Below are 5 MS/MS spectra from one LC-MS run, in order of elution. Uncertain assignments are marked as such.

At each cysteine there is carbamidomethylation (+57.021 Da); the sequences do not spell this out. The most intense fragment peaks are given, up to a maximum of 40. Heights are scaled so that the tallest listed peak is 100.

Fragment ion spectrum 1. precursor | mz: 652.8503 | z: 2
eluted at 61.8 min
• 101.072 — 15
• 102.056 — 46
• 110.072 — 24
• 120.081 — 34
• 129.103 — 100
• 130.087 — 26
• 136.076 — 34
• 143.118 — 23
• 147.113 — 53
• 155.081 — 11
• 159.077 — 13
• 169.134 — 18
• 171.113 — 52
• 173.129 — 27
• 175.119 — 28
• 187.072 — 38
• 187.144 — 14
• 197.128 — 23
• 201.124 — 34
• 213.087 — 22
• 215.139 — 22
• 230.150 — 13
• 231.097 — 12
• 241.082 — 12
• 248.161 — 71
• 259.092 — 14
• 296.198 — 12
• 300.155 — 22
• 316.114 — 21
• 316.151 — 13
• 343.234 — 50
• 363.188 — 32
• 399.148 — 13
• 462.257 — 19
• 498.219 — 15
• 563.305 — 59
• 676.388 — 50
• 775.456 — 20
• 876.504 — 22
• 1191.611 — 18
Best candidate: IGEETVITVDTK
Assignment confidence: confident
Not ruled out: none found
Identified fragments:
• 101.072 — 15 "unknown"
• 102.056 — 46 "Imm-E"
• 110.072 — 24 "unknown"
• 120.081 — 34 "unknown"
• 129.103 — 100 "y1-H2O"
• 130.087 — 26 "y1-NH3"
• 136.076 — 34 "unknown"
• 143.118 — 23 "a2"
• 147.113 — 53 "y1"
• 155.081 — 11 "unknown"
• 159.077 — 13 "internal-GE-CO"
• 169.134 — 18 "unknown"
• 171.113 — 52 "b2"
• 173.129 — 27 "internal-TV-CO"
• 175.119 — 28 "unknown"
• 187.072 — 38 "internal-GE"
• 187.144 — 14 "internal-IT-CO"
• 197.128 — 23 "internal-IT-H2O"
• 201.124 — 34 "internal-TV"
• 213.087 — 22 "internal-ET-H2O"
• 215.139 — 22 "internal-IT"
• 230.150 — 13 "y2-H2O"
• 231.097 — 12 "internal-ET"
• 241.082 — 12 "internal-EE-H2O"
• 248.161 — 71 "y2"
• 259.092 — 14 "internal-EE"
• 296.198 — 12 "unknown"
• 300.155 — 22 "b3"
• 316.114 — 21 "internal-GEE"
• 316.151 — 13 "internal-TVD"
• 343.234 — 50 "unknown"
• 363.188 — 32 "y3"
• 399.148 — 13 "unknown"
• 462.257 — 19 "y4"
• 498.219 — 15 "unknown"
• 563.305 — 59 "y5"
• 676.388 — 50 "y6"
• 775.456 — 20 "y7"
• 876.504 — 22 "y8"
• 1191.611 — 18 "y11"

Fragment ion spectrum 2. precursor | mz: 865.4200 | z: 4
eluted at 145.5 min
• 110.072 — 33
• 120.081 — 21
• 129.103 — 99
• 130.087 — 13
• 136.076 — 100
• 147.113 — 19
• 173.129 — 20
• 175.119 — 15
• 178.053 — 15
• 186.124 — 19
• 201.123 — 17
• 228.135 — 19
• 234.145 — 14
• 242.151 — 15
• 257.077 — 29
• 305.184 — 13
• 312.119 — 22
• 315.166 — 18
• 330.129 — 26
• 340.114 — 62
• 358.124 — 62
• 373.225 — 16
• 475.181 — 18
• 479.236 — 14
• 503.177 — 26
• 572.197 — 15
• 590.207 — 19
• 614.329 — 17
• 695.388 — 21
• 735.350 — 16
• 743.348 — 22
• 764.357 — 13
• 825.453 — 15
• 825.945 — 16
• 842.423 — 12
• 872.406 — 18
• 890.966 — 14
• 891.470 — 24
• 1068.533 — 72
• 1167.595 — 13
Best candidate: EAGTYSLN[Deamidated]VTYGGHQVPGSPFKVPVHDVTDASK
Assignment confidence: unlikely
Not ruled out: EAGTYSLNVTYGGHQVPGSPFKVPVHDVTDASK isolated at M+1 - unlikely; EAGTYSLNVTYGGHQ[Deamidated]VPGSPFKVPVHDVTDASK - unlikely
Identified fragments (best match):
• 110.072 — 33 "Imm-H"
• 120.081 — 21 "Imm-F"
• 129.103 — 99 "y1-H2O"
• 130.087 — 13 "y1-NH3"
• 136.076 — 100 "Imm-Y"
• 147.113 — 19 "y1"
• 173.129 — 20 "unknown"
• 175.119 — 15 "unknown"
• 178.053 — 15 "unknown"
• 186.124 — 19 "unknown"
• 201.123 — 17 "unknown"
• 228.135 — 19 "unknown"
• 234.145 — 14 "y2"
• 242.151 — 15 "unknown"
• 257.077 — 29 "unknown"
• 305.184 — 13 "y3"
• 312.119 — 22 "unknown"
• 315.166 — 18 "unknown"
• 330.129 — 26 "unknown"
• 340.114 — 62 "unknown"
• 358.124 — 62 "unknown"
• 373.225 — 16 "internal-PFK"
• 475.181 — 18 "unknown"
• 479.236 — 14 "unknown"
• 503.177 — 26 "unknown"
• 572.197 — 15 "unknown"
• 590.207 — 19 "unknown"
• 614.329 — 17 "internal-PGSPFK"
• 695.388 — 21 "unknown"
• 735.350 — 16 "y7"
• 743.348 — 22 "unknown"
• 764.357 — 13 "unknown"
• 825.453 — 15 "unknown"
• 825.945 — 16 "unknown"
• 842.423 — 12 "y16^2"
• 872.406 — 18 "y8"
• 890.966 — 14 "y17^2"
• 891.470 — 24 "y17^2+i"
• 1068.533 — 72 "y10"
• 1167.595 — 13 "y11"

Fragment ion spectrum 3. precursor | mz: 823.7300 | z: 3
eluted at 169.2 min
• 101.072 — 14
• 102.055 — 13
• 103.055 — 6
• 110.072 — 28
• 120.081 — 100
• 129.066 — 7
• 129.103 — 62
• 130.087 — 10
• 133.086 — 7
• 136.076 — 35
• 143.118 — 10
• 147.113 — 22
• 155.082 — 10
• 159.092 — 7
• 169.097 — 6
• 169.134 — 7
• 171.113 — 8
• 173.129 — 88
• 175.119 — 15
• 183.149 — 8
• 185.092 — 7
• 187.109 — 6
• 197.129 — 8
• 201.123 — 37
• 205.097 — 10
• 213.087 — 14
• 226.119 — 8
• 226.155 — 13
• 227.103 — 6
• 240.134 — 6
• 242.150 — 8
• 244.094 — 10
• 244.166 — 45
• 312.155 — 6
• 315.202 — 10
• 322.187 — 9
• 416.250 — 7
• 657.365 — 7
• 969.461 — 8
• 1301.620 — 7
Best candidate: SLFGLDQAAAGHGNEFFQYTAPK
Assignment confidence: probable
Not ruled out: none found
Identified fragments:
• 101.072 — 14 "Imm-Q"
• 102.055 — 13 "Imm-E"
• 103.055 — 6 "unknown"
• 110.072 — 28 "Imm-H"
• 120.081 — 100 "Imm-F"
• 129.066 — 7 "internal-AG"
• 129.103 — 62 "y1-H2O"
• 130.087 — 10 "y1-NH3"
• 133.086 — 7 "unknown"
• 136.076 — 35 "Imm-Y"
• 143.118 — 10 "internal-GL-CO"
• 147.113 — 22 "y1"
• 155.082 — 10 "unknown"
• 159.092 — 7 "unknown"
• 169.097 — 6 "internal-AP"
• 169.134 — 7 "unknown"
• 171.113 — 8 "internal-GL"
• 173.129 — 88 "a2"
• 175.119 — 15 "unknown"
• 183.149 — 8 "unknown"
• 185.092 — 7 "unknown"
• 187.109 — 6 "unknown"
• 197.129 — 8 "unknown"
• 201.123 — 37 "b2"
• 205.097 — 10 "internal-FG"
• 213.087 — 14 "unknown"
• 226.119 — 8 "unknown"
• 226.155 — 13 "y2-H2O"
• 227.103 — 6 "unknown"
• 240.134 — 6 "unknown"
• 242.150 — 8 "unknown"
• 244.094 — 10 "internal-DQ"
• 244.166 — 45 "y2"
• 312.155 — 6 "unknown"
• 315.202 — 10 "y3"
• 322.187 — 9 "unknown"
• 416.250 — 7 "y4"
• 657.365 — 7 "unknown"
• 969.461 — 8 "unknown"
• 1301.620 — 7 "y11"

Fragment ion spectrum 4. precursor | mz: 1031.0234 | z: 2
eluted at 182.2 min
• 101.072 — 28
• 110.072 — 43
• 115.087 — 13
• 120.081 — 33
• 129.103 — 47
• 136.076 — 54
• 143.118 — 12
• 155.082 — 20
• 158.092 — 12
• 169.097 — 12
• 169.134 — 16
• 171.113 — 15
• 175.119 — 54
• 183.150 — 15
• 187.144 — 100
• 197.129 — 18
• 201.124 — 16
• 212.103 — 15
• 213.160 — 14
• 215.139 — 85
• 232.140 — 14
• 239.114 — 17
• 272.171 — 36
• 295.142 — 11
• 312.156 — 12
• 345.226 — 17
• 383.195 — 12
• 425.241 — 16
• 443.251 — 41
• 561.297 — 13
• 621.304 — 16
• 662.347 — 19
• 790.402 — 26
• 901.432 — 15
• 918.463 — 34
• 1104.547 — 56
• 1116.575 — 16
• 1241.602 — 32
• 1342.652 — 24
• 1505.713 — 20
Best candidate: TLLDIYTHWQQTSELGR
Assignment confidence: confident
Not ruled out: none found
Identified fragments:
• 101.072 — 28 "Imm-Q"
• 110.072 — 43 "Imm-H"
• 115.087 — 13 "unknown"
• 120.081 — 33 "unknown"
• 129.103 — 47 "unknown"
• 136.076 — 54 "Imm-Y"
• 143.118 — 12 "internal-LG-CO"
• 155.082 — 20 "unknown"
• 158.092 — 12 "y1-NH3"
• 169.097 — 12 "unknown"
• 169.134 — 16 "unknown"
• 171.113 — 15 "internal-LG"
• 175.119 — 54 "y1"
• 183.150 — 15 "unknown"
• 187.144 — 100 "a2"
• 197.129 — 18 "b2-H2O"
• 201.124 — 16 "unknown"
• 212.103 — 15 "unknown"
• 213.160 — 14 "unknown"
• 215.139 — 85 "b2"
• 232.140 — 14 "y2"
• 239.114 — 17 "internal-TH"
• 272.171 — 36 "unknown"
• 295.142 — 11 "unknown"
• 312.156 — 12 "unknown"
• 345.226 — 17 "y3"
• 383.195 — 12 "unknown"
• 425.241 — 16 "b4-H2O"
• 443.251 — 41 "b4"
• 561.297 — 13 "y5"
• 621.304 — 16 "y10^2"
• 662.347 — 19 "y6"
• 790.402 — 26 "y7"
• 901.432 — 15 "y8-NH3"
• 918.463 — 34 "y8"
• 1104.547 — 56 "y9"
• 1116.575 — 16 "unknown"
• 1241.602 — 32 "y10"
• 1342.652 — 24 "y11"
• 1505.713 — 20 "y12"

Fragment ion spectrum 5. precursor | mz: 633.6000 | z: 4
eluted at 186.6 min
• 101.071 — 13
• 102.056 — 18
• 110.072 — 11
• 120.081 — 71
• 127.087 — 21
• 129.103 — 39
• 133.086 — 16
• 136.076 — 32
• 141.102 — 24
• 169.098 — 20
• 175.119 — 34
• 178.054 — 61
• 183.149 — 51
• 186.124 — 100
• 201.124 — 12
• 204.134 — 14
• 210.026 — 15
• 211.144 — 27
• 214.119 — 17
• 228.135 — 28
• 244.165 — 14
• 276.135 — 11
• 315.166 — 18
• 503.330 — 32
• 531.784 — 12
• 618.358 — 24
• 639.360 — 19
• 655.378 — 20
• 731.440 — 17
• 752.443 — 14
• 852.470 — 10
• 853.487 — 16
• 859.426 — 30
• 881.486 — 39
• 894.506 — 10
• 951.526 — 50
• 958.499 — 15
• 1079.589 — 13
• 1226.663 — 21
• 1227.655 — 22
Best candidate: NVGTRPINLEPIFQGYIDSLKR isolated at M+1
Assignment confidence: probable
Not ruled out: none found
Identified fragments:
• 101.071 — 13 "Imm-Q"
• 102.056 — 18 "Imm-E"
• 110.072 — 11 "unknown"
• 120.081 — 71 "Imm-F"
• 127.087 — 21 "unknown"
• 129.103 — 39 "unknown"
• 133.086 — 16 "unknown"
• 136.076 — 32 "Imm-Y"
• 141.102 — 24 "unknown"
• 169.098 — 20 "unknown"
• 175.119 — 34 "y1"
• 178.054 — 61 "unknown"
• 183.149 — 51 "internal-PI-CO"
• 186.124 — 100 "a2"
• 201.124 — 12 "internal-SL"
• 204.134 — 14 "unknown"
• 210.026 — 15 "unknown"
• 211.144 — 27 "internal-PI"
• 214.119 — 17 "b2"
• 228.135 — 28 "internal-IN"
• 244.165 — 14 "unknown"
• 276.135 — 11 "internal-FQ"
• 315.166 — 18 "unknown"
• 503.330 — 32 "y4"
• 531.784 — 12 "y9-NH3^2"
• 618.358 — 24 "y5"
• 639.360 — 19 "unknown"
• 655.378 — 20 "unknown"
• 731.440 — 17 "y6"
• 752.443 — 14 "unknown"
• 852.470 — 10 "b8"
• 853.487 — 16 "unknown"
• 859.426 — 30 "unknown"
• 881.486 — 39 "unknown"
• 894.506 — 10 "y7"
• 951.526 — 50 "y8"
• 958.499 — 15 "unknown"
• 1079.589 — 13 "y9"
• 1226.663 — 21 "y10"
• 1227.655 — 22 "unknown"

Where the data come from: Taxon: Homo sapiens. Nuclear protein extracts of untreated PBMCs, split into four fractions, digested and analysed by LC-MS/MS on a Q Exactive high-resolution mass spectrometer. Sample details: material: peripheral blood mononuclear cells; treatment: untreated control; extract: nuclear proteins; method: Q Exactive LC-MS/MS. Fragmentation was carried out by HCD.